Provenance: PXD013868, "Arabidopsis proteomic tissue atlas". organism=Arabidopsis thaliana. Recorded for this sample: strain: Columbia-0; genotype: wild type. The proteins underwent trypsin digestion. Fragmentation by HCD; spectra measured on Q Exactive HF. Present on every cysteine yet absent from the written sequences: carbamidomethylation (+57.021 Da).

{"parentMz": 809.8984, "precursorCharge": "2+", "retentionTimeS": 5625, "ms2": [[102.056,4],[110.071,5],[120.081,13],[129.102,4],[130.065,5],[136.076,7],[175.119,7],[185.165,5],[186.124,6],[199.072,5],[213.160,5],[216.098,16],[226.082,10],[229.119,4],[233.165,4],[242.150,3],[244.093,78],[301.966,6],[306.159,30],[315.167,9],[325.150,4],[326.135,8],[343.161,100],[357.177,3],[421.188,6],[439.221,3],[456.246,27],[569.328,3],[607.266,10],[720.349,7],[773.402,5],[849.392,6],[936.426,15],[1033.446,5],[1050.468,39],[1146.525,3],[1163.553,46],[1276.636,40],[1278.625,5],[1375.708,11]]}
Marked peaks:
| m/z | ion |
|---|---|
| 102.056 | imm(E) |
| 175.119 | y1+ |
| 185.165 | int VI-CO |
| 213.160 | int VI |
| 216.098 | a2+ |
| 226.082 | b2-H2O+ |
| 229.119 | int EV |
| 244.093 | b2+ |
| 306.159 | y2+ |
| 315.167 | a3+ |
| 325.150 | b3-H2O+ |
| 326.135 | b3-NH3+ |
| 343.161 | b3+ |
| 421.188 | y3+ |
| 439.221 | b4-NH3+ |
| 456.246 | b4+ |
| 569.328 | b5+ |
| 607.266 | y4+ |
| 720.349 | y5+ |
| 849.392 | y6+ |
| 936.426 | y7+ |
| 1033.446 | y8-NH3+ |
| 1050.468 | y8+ |
| 1146.525 | y9-NH3+ |
| 1163.553 | y9+ |
| 1276.636 | y10+ |
| 1375.708 | y11+ |
Candidate: NEVIINSEIWDMR - 99%
Mods: none
Calculated monoisotopic mass: 1617.7821 Da
Error: +0.1 ppm
Matched intensity: 88%
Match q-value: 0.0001
Protein match: DDB1- and CUL4-associated factor homolog 1 (DCAF1, Q9M086)
Species: Arabidopsis thaliana
Neutral mass: 1617.782 Da
Order taken from the database: N1-E2